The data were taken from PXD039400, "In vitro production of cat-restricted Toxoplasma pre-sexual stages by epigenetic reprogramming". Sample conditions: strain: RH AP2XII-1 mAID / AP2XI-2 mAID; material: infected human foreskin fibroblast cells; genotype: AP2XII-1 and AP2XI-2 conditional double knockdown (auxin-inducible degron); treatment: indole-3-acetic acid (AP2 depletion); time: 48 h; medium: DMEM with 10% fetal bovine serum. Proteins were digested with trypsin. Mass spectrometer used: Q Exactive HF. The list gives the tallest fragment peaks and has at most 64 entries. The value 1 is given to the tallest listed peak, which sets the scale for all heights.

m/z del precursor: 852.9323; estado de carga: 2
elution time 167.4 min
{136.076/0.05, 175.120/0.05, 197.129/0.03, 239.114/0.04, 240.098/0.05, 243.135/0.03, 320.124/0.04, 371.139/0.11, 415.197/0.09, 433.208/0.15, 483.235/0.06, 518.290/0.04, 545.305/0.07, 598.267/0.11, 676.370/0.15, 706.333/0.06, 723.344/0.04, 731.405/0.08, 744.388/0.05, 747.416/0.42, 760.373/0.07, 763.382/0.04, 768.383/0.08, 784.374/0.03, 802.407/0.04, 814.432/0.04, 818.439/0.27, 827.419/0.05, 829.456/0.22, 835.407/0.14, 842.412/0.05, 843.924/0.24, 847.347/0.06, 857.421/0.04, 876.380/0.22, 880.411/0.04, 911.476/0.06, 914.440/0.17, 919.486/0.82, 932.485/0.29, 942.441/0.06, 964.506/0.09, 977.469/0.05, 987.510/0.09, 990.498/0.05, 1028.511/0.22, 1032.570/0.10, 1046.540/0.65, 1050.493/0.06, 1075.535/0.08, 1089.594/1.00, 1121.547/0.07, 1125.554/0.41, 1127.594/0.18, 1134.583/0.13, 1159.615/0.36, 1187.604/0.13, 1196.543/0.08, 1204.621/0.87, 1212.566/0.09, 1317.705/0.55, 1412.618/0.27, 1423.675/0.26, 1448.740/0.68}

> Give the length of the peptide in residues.
Its length is 16 residues.

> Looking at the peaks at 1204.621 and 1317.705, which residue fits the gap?
The residue matching the gap of 113.084 is leucine or isoleucine (L/I), residue mass 113.084.

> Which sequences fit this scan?
QQMLDGITSSVLGAER, very strong

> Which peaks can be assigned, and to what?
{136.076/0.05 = n/a, 175.120/0.05 = y1, 197.129/0.03 = n/a, 239.114/0.04 = b2-H2O, 240.098/0.05 = b2-NH3, 243.135/0.03 = n/a, 320.124/0.04 = n/a, 371.139/0.11 = b3-NH3, 415.197/0.09 = y4-NH3, 433.208/0.15 = n/a, 483.235/0.06 = b4-H2O, 518.290/0.04 = n/a, 545.305/0.07 = y5, 598.267/0.11 = b5-H2O, 676.370/0.15 = n/a, 706.333/0.06 = n/a, 723.344/0.04 = n/a, 731.405/0.08 = y7, 744.388/0.05 = n/a, 747.416/0.42 = n/a, 760.373/0.07 = n/a, 763.382/0.04 = n/a, 768.383/0.08 = n/a, 784.374/0.03 = n/a, 802.407/0.04 = n/a, 814.432/0.04 = n/a, 818.439/0.27 = y8, 827.419/0.05 = n/a, 829.456/0.22 = n/a, 835.407/0.14 = n/a, 842.412/0.05 = n/a, 843.924/0.24 = p-H2O 2+, 847.347/0.06 = n/a, 857.421/0.04 = n/a, 876.380/0.22 = n/a, 880.411/0.04 = n/a, 911.476/0.06 = n/a, 914.440/0.17 = n/a, 919.486/0.82 = y9, 932.485/0.29 = n/a, 942.441/0.06 = n/a, 964.506/0.09 = n/a, 977.469/0.05 = n/a, 987.510/0.09 = n/a, 990.498/0.05 = n/a, 1028.511/0.22 = n/a, 1032.570/0.10 = y10, 1046.540/0.65 = n/a, 1050.493/0.06 = n/a, 1075.535/0.08 = n/a, 1089.594/1.00 = y11, 1121.547/0.07 = n/a, 1125.554/0.41 = n/a, 1127.594/0.18 = n/a, 1134.583/0.13 = n/a, 1159.615/0.36 = n/a, 1187.604/0.13 = y12-NH3, 1196.543/0.08 = n/a, 1204.621/0.87 = y12, 1212.566/0.09 = n/a, 1317.705/0.55 = y13, 1412.618/0.27 = n/a, 1423.675/0.26 = n/a, 1448.740/0.68 = y14}

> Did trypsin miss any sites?
Missed sites: 0.